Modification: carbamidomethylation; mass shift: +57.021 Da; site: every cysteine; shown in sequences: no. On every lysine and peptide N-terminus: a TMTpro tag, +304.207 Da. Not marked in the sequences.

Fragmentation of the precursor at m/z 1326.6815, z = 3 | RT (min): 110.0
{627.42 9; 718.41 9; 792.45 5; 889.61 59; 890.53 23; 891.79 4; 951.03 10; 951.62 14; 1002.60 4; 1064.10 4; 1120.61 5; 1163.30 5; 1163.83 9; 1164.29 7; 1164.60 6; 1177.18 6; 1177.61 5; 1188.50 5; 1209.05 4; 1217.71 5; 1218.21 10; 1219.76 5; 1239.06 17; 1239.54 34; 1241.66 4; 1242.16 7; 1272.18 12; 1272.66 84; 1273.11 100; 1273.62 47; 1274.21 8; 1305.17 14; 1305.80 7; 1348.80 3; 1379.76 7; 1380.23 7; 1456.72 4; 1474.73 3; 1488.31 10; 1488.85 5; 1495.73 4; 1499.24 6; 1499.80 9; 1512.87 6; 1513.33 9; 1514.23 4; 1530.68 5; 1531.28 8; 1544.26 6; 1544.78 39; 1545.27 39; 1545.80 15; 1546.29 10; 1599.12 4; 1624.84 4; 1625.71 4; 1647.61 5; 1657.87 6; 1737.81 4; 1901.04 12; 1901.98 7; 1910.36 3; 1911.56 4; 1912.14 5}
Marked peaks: {"889.61": "y5", "1544.78": "b21(2+)", "890.53": "y5 13C", "1239.06": "b24(3+)", "1901.04": "b11", "951.03": "b11(2+)", "1488.31": "b20(2+)", "718.41": "b4", "1901.98": "b11 13C", "1379.76": "b18(2+)", "1177.18": "b15(2+)", "1657.87": "b9", "792.45": "y4", "1219.76": "y8", "1120.61": "b14(2+)", "1002.60": "y6", "1625.71": "y11 13C", "1624.84": "y11", "1737.81": "y12", "1064.10": "b13(2+)", "1241.66": "b16(2+)", "1495.73": "y10"}
Suggested sequence: NSPDTNKYEGWPELLEM(+15.99)EGCLPPKPF with an M+1 precursor - more likely than not / NSPDTN(+0.98)KYEGWPELLEM(+15.99)EGCLPPKPF - less likely

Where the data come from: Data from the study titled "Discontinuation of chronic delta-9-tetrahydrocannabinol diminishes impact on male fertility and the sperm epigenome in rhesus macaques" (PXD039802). Sample source (organism): Macaca mulatta. The sample: run type: fraction series; material: seminal fluid; mixed conditions: pre-THC, moderate THC, heavy THC and post-discontinuation samples plus pooled reference. The protease here was trypsin. The experiment used Orbitrap Fusion as its mass spectrometer. Fragment masses are of low resolution, good to about 0.5 m/z.